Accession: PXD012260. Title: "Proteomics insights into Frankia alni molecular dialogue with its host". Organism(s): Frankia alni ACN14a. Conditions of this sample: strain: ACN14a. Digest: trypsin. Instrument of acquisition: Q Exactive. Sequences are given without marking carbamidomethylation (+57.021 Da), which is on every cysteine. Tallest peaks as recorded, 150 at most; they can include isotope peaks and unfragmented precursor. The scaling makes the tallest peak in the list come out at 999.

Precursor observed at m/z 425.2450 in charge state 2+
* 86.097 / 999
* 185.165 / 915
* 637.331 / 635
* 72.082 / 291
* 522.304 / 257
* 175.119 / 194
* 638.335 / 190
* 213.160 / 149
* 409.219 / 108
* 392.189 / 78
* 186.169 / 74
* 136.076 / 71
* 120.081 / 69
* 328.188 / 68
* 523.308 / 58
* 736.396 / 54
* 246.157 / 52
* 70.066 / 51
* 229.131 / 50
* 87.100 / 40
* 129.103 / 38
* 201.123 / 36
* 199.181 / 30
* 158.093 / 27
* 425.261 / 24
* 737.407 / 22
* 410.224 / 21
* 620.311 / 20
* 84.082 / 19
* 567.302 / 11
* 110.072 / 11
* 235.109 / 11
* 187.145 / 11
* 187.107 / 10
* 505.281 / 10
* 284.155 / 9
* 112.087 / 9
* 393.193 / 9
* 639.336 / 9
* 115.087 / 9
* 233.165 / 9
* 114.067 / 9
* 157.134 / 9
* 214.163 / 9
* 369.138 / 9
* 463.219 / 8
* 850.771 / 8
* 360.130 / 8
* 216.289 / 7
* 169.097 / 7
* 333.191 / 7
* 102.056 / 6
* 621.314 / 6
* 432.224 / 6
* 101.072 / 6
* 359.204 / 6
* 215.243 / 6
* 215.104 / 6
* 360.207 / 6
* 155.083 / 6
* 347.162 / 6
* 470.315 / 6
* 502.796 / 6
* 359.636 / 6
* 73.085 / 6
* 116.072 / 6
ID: LVDLYAR (99%)
Mods: none | Theoretical neutral mass: 848.4756 Da | Matched intensity: 90% | Bonds covered: 6 of 6 | Source protein: GTP cyclohydrolase 1 (folE2, Q0RBH4) | Location: 102-108 | Taxon: Frankia alni | Stretches of unproven order: none
Labelled peaks:
- 86.097: immonium L/I
- 185.165: a2
- 637.331: y5
- 72.082: immonium V
- 522.304: y4
- 175.119: y1
- 638.335: y5 iso1
- 213.160: b2
- 409.219: y3
- 392.189: y3-NH3
- 186.169: a2 iso1
- 136.076: immonium Y
- 328.188: b3
- 523.308: y4 iso1
- 736.396: y6
- 246.157: y2
- 229.131: y2-NH3
- 87.100: immonium L/I iso1
- 158.093: y1-NH3
- 410.224: y3 iso1
- 235.109: internal YA
- 187.107: internal VD-CO
- 505.281: y4-NH3
- 112.087: immonium R-NH3
- 393.193: y3-NH3 iso1
- 639.336: y5 iso2
- 214.163: b2 iso1
- 463.219: internal DLYA
- 215.104: internal VD
- 73.085: immonium V iso1